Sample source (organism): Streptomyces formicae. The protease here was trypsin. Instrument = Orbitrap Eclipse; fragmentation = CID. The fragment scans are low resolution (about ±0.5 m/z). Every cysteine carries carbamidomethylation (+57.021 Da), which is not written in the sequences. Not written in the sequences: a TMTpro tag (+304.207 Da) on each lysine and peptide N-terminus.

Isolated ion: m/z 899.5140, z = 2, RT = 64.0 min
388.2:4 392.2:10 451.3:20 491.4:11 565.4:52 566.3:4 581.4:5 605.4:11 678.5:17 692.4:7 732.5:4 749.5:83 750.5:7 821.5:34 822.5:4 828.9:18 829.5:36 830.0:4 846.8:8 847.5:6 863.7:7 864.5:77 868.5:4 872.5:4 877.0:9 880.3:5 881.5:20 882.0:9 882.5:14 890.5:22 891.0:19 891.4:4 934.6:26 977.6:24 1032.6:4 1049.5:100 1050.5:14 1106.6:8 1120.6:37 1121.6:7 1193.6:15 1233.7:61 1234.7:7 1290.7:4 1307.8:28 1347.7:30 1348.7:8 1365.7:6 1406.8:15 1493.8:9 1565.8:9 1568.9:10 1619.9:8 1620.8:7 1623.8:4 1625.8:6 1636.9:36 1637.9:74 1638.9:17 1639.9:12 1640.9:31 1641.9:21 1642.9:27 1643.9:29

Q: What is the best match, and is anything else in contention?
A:
#1 SVNSEIDAINK - 99%

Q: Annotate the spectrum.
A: 1049.5 -> b7, 749.5 -> y4, 864.5 -> y5, 1233.7 -> b9, 565.4 -> y2, 1120.6 -> b8, 821.5 -> b5, 1347.7 -> b10, 1307.8 -> y9, 934.6 -> b6, 977.6 -> y6, 890.5 -> precursor-H2O^2+, 451.3 -> y1, 678.5 -> y3, 1193.6 -> y8, 1406.8 -> y10, 1050.5 -> b7 isotope, 605.4 -> b3, 491.4 -> b2, 392.2 -> b1, 1348.7 -> b10 isotope, 1106.6 -> y7, 1234.7 -> b9 isotope, 692.4 -> b4, 1121.6 -> b8 isotope, 750.5 -> y4 isotope, 847.5 -> y5-NH3, 732.5 -> y4-NH3, 822.5 -> b5 isotope, 566.3 -> y2 isotope, 1290.7 -> y9-NH3, 1032.6 -> b7-NH3